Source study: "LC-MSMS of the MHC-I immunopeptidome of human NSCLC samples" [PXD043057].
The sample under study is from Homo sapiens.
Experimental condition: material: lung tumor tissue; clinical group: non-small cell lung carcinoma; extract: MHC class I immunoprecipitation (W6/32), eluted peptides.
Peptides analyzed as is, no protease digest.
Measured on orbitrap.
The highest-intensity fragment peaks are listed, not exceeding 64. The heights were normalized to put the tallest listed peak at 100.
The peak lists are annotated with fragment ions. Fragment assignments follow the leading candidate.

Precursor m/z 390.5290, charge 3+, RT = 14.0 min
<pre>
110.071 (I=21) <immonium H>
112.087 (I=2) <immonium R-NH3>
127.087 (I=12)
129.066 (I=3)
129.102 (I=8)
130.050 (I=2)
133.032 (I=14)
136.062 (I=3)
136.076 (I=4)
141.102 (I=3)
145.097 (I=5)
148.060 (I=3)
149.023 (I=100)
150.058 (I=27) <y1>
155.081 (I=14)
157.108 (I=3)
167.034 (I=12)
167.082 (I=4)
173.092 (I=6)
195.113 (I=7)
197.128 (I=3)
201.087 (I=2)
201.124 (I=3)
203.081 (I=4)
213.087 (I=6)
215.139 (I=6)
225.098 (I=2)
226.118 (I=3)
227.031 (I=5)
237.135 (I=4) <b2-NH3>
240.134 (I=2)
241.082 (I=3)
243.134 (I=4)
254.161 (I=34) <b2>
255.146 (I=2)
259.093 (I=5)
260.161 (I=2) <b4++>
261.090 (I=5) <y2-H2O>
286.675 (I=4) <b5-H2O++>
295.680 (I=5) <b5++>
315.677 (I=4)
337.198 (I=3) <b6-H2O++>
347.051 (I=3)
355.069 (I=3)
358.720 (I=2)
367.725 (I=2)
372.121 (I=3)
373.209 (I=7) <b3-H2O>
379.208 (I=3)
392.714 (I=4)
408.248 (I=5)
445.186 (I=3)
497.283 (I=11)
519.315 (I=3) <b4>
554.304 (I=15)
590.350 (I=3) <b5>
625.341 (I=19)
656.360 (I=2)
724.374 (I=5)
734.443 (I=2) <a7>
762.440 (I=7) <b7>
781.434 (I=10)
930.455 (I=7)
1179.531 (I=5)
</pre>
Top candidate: RPHKATAEEM, very strong, 99%
Modified residues: none
Formula: C48H80N16O16S
Calculated monoisotopic mass: 1168.5659 Da
Precursor mass error: -0.6 ppm
Share of listed intensity explained: 27%
Bonds covered: 5 of 9
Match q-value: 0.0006
Organism: Homo sapiens
Residues whose order the peaks leave open: R1-P2, H3-K4, T6-A7